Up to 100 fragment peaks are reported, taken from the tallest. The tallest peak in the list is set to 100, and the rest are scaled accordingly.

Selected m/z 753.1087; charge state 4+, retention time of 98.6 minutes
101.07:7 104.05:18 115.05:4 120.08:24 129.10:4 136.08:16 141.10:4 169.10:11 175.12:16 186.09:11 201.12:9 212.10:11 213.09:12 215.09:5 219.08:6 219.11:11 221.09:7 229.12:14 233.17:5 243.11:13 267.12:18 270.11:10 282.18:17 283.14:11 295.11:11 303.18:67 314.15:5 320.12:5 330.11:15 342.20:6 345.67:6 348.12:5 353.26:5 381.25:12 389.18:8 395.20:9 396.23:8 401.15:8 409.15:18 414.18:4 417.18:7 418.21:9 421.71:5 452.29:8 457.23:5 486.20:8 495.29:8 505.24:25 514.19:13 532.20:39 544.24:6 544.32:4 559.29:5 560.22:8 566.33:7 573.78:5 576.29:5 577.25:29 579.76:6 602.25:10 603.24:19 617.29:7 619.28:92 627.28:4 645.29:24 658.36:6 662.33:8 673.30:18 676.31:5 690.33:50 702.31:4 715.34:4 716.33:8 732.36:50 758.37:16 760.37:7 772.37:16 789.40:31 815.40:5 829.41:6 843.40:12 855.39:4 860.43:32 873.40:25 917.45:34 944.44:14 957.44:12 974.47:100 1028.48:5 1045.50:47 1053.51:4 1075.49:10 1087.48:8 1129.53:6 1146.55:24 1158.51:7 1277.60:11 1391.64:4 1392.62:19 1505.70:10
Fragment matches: 175.12 y1, 303.18 y2, 418.21 y3, 505.24 y4, 619.28 y5, 732.36 y6, 917.45 y8, 974.47 y9, 1045.50 y10, 1146.55 y11, 573.78 y11²⁺, 1277.60 y12, 1392.62 y13, 1505.70 y14, 1075.49 y20²⁺, 295.11 b2, 409.15 b3, 577.25 b5, 690.33 b6, 789.40 b7, 860.43 b8, 1129.53 b11, 1391.64 b13, 602.25 y5-NH3, 715.34 y6-NH3, 421.71 y7-H2O²⁺, 957.44 y9-NH3, 1028.48 y10-NH3, 560.22 b5-NH3, 673.30 b6-NH3, 772.37 b7-NH3, 843.40 b8-NH3, 267.12 a2, 662.33 a6, 115.05 GG internal, 141.10 PA-CO internal, 169.10 PA internal, 186.09 GQ internal, 201.12 DI-CO internal, 212.10 NP internal, 213.09 PD internal, 229.12 DI internal, 243.11 GGQ internal, 270.11 PDG internal, 282.18 PAI internal, 283.14 NPA internal, 314.15 AGGQ internal, 320.12 DGF internal, 330.11 DMT-H2O internal, 342.20 DII internal, 348.12 DMT internal, 381.25 PAIV internal, 396.23 NPAI internal, 414.18 MNPA internal, 417.18 PDGF internal, 452.29 PAIVA internal, 457.23 DIID internal, 532.20 PDGFD internal, 645.29 PDGFDI internal, 101.07 Q immonium, 104.05 M immonium, 120.08 F immonium, 136.08 Y immonium
Best candidate: YMNPAIVAPDGFDIIDMTAGGQINSDQR
Probability: 0.99
Modified residues: none | Formula: C129H201N35O44S2 | Error: +1.6 ppm | Explained intensity: 80% | Cleavages seen: 21 of 27 | Protein: Ras GTPase-activating-like protein IQGAP2 (IQGAP2, Q13576) | Position in protein: 1108-1135 | Organism: Homo sapiens

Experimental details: The sample analysed here came from Homo sapiens. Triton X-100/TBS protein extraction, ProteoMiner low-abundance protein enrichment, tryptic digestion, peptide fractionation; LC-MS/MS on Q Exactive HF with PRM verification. Sample details: material: kidney tissue; method: LC-MS/MS, Q Exactive HF. Proteins were digested with trypsin. Fragmentation used: HCD.